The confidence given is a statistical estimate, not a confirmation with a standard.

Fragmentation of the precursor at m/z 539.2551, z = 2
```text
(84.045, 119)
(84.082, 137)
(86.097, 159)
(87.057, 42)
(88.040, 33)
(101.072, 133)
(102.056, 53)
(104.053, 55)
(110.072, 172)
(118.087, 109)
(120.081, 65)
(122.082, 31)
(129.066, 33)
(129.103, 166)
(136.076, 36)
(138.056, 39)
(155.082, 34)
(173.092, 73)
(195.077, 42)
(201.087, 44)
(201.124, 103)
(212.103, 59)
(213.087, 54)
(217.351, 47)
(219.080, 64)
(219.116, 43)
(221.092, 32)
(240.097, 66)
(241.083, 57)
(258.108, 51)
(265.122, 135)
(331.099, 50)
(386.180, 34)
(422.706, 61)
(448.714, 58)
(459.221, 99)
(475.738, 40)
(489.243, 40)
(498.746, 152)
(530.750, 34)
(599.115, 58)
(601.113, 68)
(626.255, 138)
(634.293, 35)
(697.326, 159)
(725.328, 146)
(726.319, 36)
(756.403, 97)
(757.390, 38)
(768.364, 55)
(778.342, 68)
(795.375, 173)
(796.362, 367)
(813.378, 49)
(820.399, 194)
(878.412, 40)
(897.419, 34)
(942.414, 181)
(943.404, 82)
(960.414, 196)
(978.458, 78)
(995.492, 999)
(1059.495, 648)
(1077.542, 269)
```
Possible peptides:
#1 QENDRVAM[+15.9949]V (confidence 0.90)
Modified residues: oxidation on M8 | Mass error: +3.3 ppm | Explained intensity: 37% | Bond coverage: 3 of 8 | Protein's organism: Homo sapiens | Observed mass: 1076.496 Da
Peak assignments:
```text
(84.045, 119) <immonium E-H2O>
(84.082, 137) <?>
(86.097, 159) <?>
(87.057, 42) <immonium N>
(88.040, 33) <immonium D>
(101.072, 133) <a1>
(102.056, 53) <immonium E>
(104.053, 55) <immonium M>
(110.072, 172) <?>
(118.087, 109) <y1>
(120.081, 65) <?>
(122.082, 31) <?>
(129.066, 33) <?>
(129.103, 166) <?>
(136.076, 36) <?>
(138.056, 39) <?>
(155.082, 34) <?>
(173.092, 73) <?>
(195.077, 42) <?>
(201.087, 44) <?>
(201.124, 103) <y2-CH4SO>
(212.103, 59) <?>
(213.087, 54) <?>
(217.351, 47) <?>
(219.080, 64) <?>
(219.116, 43) <?>
(221.092, 32) <?>
(240.097, 66) <b2-H2O>
(241.083, 57) <b2-NH3>
(258.108, 51) <b2>
(265.122, 135) <y2>
(331.099, 50) <?>
(386.180, 34) <NDR internal>
(422.706, 61) <?>
(448.714, 58) <?>
(459.221, 99) <?>
(475.738, 40) <?>
(489.243, 40) <?>
(498.746, 152) <?>
(530.750, 34) <precursor-NH3++>
(599.115, 58) <?>
(601.113, 68) <?>
(626.255, 138) <b5-NH3>
(634.293, 35) <?>
(697.326, 159) <?>
(725.328, 146) <b6-NH3>
(726.319, 36) <?>
(756.403, 97) <y7-CH4SO>
(757.390, 38) <?>
(768.364, 55) <?>
(778.342, 68) <?>
(795.375, 173) <b7-H2O>
(796.362, 367) <b7-NH3>
(813.378, 49) <b7>
(820.399, 194) <y7>
(878.412, 40) <?>
(897.419, 34) <?>
(942.414, 181) <b8-H2O>
(943.404, 82) <b8-NH3>
(960.414, 196) <b8>
(978.458, 78) <?>
(995.492, 999) <?>
(1059.495, 648) <?>
(1077.542, 269) <?>
```

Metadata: The analysed material came from Homo sapiens. Sample details: extract: MHC class I immunoprecipitated peptides. Sample preparation did not include digestion with a protease. Mass spectrometer used: orbitrap.